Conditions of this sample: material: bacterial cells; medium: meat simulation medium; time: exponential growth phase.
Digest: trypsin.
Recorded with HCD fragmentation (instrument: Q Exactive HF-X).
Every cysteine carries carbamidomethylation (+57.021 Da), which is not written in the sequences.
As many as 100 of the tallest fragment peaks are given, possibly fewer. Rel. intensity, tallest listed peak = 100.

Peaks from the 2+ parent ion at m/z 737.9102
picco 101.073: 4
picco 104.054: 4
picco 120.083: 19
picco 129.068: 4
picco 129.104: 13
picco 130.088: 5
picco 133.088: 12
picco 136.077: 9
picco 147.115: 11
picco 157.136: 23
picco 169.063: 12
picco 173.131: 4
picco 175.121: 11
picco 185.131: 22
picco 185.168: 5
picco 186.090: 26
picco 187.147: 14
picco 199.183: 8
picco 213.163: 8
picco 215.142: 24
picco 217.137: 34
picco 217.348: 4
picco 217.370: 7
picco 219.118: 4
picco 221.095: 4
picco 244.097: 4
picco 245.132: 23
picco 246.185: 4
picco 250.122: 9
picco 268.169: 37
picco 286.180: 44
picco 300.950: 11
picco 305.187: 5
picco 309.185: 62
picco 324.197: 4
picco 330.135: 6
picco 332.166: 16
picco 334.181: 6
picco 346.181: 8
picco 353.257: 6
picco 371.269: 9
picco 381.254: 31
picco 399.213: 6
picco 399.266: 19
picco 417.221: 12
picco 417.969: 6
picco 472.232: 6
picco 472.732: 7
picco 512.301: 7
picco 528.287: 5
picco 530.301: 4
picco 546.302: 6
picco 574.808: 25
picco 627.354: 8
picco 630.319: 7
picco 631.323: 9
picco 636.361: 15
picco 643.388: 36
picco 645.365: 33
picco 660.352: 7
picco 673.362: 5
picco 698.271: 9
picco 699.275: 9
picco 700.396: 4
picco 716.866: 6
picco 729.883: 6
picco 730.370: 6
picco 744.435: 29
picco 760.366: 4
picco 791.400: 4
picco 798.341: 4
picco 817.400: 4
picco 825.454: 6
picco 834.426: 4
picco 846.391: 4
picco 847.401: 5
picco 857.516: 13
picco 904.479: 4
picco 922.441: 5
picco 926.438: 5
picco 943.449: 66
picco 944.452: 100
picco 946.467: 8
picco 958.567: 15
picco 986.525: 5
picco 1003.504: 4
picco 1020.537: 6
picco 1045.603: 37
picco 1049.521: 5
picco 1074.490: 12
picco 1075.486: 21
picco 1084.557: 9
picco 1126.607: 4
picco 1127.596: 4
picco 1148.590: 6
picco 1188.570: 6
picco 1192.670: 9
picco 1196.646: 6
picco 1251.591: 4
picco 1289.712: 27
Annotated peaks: 1045.60 is y10, 643.39 is y6, 645.37 is y12^2, 744.44 is y7, 1289.71 is y12, 186.09 is b2, 120.08 is F immonium, 332.17 is internal PFS, 636.36 is y12-18^2, 958.57 is y9, 857.52 is y8, 129.10 is y1-18, 169.06 is b2-17, 147.12 is y1, 1192.67 is y11, 546.30 is internal PFSTL, 130.09 is y1-17, 305.19 is y3, 101.07 is Q immonium, 700.40 is y13-18^2
ID: GQPFSTLTPIQSAK
Estimated confidence: confident
Competing matches: nothing close
Mods: none
Calculated monoisotopic mass: 1473.7827 Da
Error: +15.7 ppm
Intensity explained: 26%
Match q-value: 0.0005
Order not shown by the fragments: G1-Q2, P9-Q11, S12-A13
Looks chimeric with: AITLMPSEGPDDVK (2+, m/z 736.88): 185.13 is b2, 246.19 is y2, 286.18 is b3, 399.27 is b4, 630.32 is y6, 846.39 is y8, 943.45 is y9, 1074.49 is y10